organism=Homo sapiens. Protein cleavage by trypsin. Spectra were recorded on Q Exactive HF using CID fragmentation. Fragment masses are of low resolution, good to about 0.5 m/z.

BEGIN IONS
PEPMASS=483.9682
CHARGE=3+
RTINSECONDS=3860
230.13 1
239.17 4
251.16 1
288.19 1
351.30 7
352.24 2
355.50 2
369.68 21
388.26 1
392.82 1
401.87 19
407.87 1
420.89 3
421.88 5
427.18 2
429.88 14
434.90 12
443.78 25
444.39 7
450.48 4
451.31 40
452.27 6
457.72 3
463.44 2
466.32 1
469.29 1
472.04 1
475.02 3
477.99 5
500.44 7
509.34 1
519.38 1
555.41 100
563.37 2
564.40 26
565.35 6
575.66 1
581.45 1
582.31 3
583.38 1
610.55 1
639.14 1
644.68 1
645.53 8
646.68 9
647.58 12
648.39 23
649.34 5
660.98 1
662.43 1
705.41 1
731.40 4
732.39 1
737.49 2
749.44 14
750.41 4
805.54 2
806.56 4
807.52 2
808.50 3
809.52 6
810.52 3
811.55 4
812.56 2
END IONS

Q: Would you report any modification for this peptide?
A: Yes, report a TMTpro tag on the N-terminus and a TMTpro tag on K7.

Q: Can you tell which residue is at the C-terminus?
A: Lysine (K)

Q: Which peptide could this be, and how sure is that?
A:
- (+304.21)-TLETHIK(+304.21), 95%

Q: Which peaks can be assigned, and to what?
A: y3^2+ 351.30, y4^2+ 401.87, b5-H2O^2+ 434.90, b5^2+ 443.78, y1 451.31, y1 iso1 452.27, b6^2+ 500.44, y2 564.40, y2 iso1 565.35, b3 648.39, b3 iso1 649.34, b4-H2O 731.40, b4-H2O iso1 732.39, b4 749.44, b4 iso1 750.41

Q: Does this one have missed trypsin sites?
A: It has none.

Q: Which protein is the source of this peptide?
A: Activity-dependent neuroprotector homeobox protein (ADNP, Q9H2P0), residues 120 to 126.

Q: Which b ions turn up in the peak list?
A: b3, b4, b5 and b6.